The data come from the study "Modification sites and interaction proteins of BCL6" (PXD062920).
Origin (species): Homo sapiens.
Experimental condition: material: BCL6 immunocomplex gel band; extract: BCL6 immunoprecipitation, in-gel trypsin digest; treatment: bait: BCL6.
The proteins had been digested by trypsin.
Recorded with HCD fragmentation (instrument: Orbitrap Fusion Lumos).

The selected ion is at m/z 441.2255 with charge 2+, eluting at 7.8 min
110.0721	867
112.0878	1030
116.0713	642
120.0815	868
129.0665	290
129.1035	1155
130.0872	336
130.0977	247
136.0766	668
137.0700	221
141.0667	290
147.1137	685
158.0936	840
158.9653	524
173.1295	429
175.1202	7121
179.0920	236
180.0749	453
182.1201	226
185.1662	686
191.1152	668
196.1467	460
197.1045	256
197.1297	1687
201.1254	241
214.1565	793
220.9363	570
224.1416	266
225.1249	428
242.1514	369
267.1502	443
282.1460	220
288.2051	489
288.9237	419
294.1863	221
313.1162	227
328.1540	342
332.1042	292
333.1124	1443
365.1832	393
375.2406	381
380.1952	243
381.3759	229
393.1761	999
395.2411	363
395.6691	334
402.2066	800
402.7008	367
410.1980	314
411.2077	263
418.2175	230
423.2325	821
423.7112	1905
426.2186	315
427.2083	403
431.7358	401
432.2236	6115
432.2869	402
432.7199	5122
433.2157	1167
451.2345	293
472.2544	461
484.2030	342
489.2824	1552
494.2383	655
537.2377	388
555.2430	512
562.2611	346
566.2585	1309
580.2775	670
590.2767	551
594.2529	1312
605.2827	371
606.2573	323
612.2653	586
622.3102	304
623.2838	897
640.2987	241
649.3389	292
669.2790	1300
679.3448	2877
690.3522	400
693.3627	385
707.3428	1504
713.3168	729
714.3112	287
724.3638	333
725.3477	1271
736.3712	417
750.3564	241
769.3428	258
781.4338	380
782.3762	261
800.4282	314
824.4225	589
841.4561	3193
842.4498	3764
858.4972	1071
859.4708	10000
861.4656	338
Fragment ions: y1 +R (175.1202), y2 +L (288.2051), y3 +S (375.2406), y4 +N (489.2824), y5 +E[Cation:Na] (640.2987), b2 +QL (242.1514), b3 +E[Cation:Na] (393.1761), b5 +NS (594.2529), b6 +L (707.3428), y1-NH3 (158.0936), y4-NH3 (472.2544), y5-NH3 (623.2838), y6-NH3 (736.3712), b2-H2O (224.1416), b2-NH3 (225.1249), a2 (214.1565), a3 (365.1832), a5 (566.2585), a6 (679.3448), parent-H2O++ (432.2236), parent-NH3++ (432.7199), immonium R-NH3 (112.0878)
Rank 1: QLENSLR and a sodium ion in place of a proton (+21.982 Da), position not fixed by the fragments
Match confidence: 0.90
Other possibilities: none
Protein match: Ribosomal biogenesis protein LAS1L (LAS1L, Q9Y4W2)
Taxon: Homo sapiens
Precursor neutral mass: 880.436 Da